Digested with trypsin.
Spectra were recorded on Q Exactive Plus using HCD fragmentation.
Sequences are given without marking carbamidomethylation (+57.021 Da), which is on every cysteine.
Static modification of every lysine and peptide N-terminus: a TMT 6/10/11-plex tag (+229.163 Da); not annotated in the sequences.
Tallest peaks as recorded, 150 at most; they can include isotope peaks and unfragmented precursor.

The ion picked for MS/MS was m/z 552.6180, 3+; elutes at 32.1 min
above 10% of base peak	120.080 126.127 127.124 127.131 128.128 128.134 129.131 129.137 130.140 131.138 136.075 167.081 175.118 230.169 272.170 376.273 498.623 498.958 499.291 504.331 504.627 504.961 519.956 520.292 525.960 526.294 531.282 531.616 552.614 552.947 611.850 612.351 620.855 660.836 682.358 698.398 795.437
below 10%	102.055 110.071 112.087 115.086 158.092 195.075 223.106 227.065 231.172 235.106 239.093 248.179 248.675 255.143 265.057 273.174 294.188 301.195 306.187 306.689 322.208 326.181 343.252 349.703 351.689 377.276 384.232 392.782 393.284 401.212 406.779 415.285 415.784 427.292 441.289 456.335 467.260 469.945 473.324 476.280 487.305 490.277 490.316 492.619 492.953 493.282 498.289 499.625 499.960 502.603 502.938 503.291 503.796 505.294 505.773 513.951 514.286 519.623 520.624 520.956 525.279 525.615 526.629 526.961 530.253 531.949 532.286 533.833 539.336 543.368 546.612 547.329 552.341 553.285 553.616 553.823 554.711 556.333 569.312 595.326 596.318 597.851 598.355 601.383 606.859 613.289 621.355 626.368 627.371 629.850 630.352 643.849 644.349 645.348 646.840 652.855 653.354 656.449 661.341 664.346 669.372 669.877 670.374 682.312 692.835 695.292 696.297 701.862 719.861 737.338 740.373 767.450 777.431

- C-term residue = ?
  Arginine [R].

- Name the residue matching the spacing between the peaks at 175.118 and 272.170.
  The peaks are 97.052 apart, matching proline (P) with residue mass 97.053.

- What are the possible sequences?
  LLSLRS[Phospho]M[Oxidation]EEPR 99%

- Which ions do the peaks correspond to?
  E immonium (102.055); R-NH3 immonium (112.087); reporter ion (126.127); reporter ion (127.124); reporter ion (127.131); reporter ion (128.128); reporter ion (128.134); reporter ion (129.131); reporter ion (129.137); reporter ion (130.140); reporter ion (131.138); y1-NH3 (158.092); y1 (175.118); whole tag (230.169); whole tag 13C (231.172); y2-NH3 (255.143); y2 (272.170); y2 13C (273.174); b1 (343.252); y3 (401.212); b5^2 (406.779); b6-H3PO4^2 (441.289); b2 (456.335); b6^2 (490.277); parent-H3PO4^3 (519.956); parent-H3PO4^3 13C (520.292); parent-H3PO4^3 13C2 (520.624); parent-H3PO4^3 13C3 (520.956); y4 (530.253); parent-CH4SO^3 (531.282); parent-CH4SO^3 13C (531.616); parent-CH4SO^3 13C2 (531.949); parent-CH4SO^3 13C3 (532.286); b3 (543.368); parent-H2O^3 (546.612); parent^3 (552.614); parent^3 13C (552.947); parent^3 13C2 (553.285); parent^3 13C3 (553.616); y5-CH4SO (613.289); b9-H3PO4^2 (643.849); b9-H3PO4^2 13C (644.349); b4 (656.449); b9^2 (692.835)

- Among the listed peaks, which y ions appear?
  y1, y2, y3 and y4.

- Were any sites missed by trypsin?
  The sequence shows 1: after R5.

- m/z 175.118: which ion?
  Peak at m/z 175.118, assigned y1: the last residue (R), charge 1+.

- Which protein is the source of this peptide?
  Zinc finger ZZ-type and EF-hand domain-containing protein 1 isoform X1 (zzef1, A0A8M9P8V5), residues 1591 to 1601.